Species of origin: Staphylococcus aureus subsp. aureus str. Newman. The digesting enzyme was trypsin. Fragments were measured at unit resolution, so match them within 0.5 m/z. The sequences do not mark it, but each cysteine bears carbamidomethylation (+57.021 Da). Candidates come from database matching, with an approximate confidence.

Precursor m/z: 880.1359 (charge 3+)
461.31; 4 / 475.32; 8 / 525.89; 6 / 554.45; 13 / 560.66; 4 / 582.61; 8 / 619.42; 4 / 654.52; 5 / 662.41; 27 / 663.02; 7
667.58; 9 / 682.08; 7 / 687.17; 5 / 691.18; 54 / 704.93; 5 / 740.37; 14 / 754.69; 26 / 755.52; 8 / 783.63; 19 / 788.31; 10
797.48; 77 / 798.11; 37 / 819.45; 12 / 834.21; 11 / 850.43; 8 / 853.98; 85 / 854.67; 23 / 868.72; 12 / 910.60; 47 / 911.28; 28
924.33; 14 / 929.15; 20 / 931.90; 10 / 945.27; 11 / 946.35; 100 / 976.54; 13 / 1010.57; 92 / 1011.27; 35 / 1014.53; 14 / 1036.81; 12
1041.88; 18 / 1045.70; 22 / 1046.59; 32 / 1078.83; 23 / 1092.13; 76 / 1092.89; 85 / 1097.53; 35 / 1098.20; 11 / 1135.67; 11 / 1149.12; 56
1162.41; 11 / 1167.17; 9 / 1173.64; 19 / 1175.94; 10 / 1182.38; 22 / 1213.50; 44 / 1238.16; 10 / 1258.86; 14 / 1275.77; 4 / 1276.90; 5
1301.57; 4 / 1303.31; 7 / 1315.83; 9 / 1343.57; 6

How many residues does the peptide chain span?
Residues: 23.

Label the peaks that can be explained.
* 783.63 = y7+
* 475.32 = y8++
* 525.89 = y9++
* 582.61 = y10++
* 662.41 = y11++
* 691.18 = y12++
* 461.31 = y12+++
* 740.37 = y13++
* 797.48 = y14++
* 853.98 = y15++
* 910.60 = y16++
* 946.35 = y17++
* 1010.57 = y18++
* 1092.13 = y19++
* 1149.12 = y20++
* 1213.50 = y21++
* 619.42 = b5+
* 819.45 = b7+
* 1045.70 = b9+
* 1258.86 = b11+
* 1315.83 = b12+
* 682.08 = y12-H2O++

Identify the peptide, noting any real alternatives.
VNELYEALLNVGCITR[+10.0083]PFPTGVR[+10.0083], probability 99%

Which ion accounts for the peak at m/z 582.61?
m/z 582.61 is due to y10++, that is, the last 10 residues (ITRPFPTGVR), charge 2+.